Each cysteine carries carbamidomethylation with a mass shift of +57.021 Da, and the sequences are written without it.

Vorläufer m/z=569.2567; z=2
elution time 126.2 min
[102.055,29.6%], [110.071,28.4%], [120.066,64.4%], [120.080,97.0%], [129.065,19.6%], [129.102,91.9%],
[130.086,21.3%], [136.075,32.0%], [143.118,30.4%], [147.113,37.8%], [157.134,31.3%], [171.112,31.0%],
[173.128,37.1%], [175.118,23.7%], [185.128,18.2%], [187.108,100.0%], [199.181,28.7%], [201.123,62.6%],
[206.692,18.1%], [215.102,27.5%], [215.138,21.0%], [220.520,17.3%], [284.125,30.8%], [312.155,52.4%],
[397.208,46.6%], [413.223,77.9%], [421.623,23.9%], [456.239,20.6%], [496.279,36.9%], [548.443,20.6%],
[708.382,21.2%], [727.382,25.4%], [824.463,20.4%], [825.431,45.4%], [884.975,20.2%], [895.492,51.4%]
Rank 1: unidentified
Precursor neutral mass: 1136.499 Da

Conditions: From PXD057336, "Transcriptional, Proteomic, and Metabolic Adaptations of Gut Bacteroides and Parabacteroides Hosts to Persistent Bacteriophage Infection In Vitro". The peptides result from digestion with trypsin. Precursors were fragmented using HCD; instrument: Orbitrap Exploris 480.